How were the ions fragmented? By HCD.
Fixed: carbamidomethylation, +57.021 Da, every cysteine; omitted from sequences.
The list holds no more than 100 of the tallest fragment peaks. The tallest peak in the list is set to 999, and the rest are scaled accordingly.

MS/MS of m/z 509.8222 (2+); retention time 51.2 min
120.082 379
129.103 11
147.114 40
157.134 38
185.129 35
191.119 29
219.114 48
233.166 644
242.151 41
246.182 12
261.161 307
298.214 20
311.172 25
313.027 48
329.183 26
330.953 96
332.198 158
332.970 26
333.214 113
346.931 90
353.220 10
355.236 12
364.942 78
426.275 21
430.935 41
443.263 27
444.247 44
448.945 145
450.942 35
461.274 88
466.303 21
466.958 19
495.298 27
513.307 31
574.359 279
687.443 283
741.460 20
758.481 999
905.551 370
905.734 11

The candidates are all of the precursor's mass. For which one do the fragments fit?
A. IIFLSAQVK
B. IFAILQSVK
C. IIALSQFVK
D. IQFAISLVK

Best fit: B
The counts of b and y ions that match are 4 for A, 10 for B, 5 for C and 4 for D.

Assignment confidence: almost certain
Fragment annotation: 758.481 = y7, 233.166 = a2, 120.082 = immonium F, 905.551 = y8, 261.161 = b2, 687.443 = y6, 574.359 = y5, 332.198 = b3, 333.214 = y3, 461.274 = y4, 219.114 = internal FA, 444.247 = y4-17, 242.151 = internal LQ, 147.114 = y1, 157.134 = internal AI-28, 185.129 = internal AI, 191.119 = internal FA-28, 443.263 = y4-18, 329.183 = internal LQS, 311.172 = internal LQS-18, 426.275 = internal AILQ, 298.214 = internal AIL, 741.460 = y7-17, 246.182 = y2, 355.236 = internal ILQ, 129.103 = y1-18